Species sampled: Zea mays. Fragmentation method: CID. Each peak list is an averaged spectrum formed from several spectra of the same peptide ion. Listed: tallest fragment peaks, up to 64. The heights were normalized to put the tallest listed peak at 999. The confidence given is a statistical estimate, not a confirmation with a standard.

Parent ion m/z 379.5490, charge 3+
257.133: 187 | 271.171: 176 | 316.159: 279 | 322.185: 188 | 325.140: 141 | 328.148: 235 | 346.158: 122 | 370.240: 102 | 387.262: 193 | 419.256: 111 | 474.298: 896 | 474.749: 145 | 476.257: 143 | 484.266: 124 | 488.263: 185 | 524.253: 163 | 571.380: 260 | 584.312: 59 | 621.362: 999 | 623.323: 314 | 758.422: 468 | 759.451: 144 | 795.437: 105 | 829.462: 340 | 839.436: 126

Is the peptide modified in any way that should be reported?
No, none to report.

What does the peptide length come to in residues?
10 residues long.

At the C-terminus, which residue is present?
R = arginine.

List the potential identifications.
GLHAHFSVIR (confident, 99%)

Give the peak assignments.
- y3, 387.262
- y4, 474.298
- y5, 621.362
- y6, 758.422
- y7, 829.462
- y2-NH3, 271.171
- y3-NH3, 370.240
- y8-H2O 2+, 474.749
- LHA internal, 322.185
- HAH internal, 346.158